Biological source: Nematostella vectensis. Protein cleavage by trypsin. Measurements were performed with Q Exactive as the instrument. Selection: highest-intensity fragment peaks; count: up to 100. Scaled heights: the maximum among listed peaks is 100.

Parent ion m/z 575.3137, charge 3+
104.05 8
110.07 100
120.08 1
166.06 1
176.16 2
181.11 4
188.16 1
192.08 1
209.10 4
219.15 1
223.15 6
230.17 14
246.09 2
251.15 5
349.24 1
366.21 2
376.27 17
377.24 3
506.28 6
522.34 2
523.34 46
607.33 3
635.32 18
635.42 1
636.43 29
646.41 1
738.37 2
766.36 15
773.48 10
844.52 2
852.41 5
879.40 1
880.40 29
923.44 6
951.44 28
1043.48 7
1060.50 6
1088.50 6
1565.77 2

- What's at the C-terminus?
  K = lysine.

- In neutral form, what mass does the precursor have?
  In daltons, 1722.919, from (m/z − 1.00728) × 3.

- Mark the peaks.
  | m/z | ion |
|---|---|
| 376.27 | y(1) |
| 523.34 | y(2) |
| 636.43 | y(3) |
| 773.48 | y(4) |
| 844.52 | y(5) |
| 377.24 | b(1) |
| 506.28 | b(2) |
| 635.32 | b(3) |
| 766.36 | b(4) |
| 880.40 | b(5) |
| 951.44 | b(6) |
| 1088.50 | b(7) |
| 349.24 | a(1) |
| 607.33 | a(3) |
| 738.37 | a(4) |
| 852.41 | a(5) |
| 923.44 | a(6) |
| 1060.50 | a(7) |
| 181.11 | int. AH-CO |
| 209.10 | int. AH |
| 223.15 | int. HL-CO |
| 246.09 | int. MN |
| 251.15 | int. HL |
| 104.05 | M immonium |
| 110.07 | H immonium |
| 120.08 | F immonium |
| 230.17 | whole tag |

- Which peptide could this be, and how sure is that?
  [TMT6plex]-FEEMNAHLFK[TMT6plex] - almost certain

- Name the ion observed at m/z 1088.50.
  m/z 1088.50 is due to b(7), that is, the first 7 residues (FEEMNAH), charge 1+.

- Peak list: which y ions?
  y1, y2, y3, y4 and y5.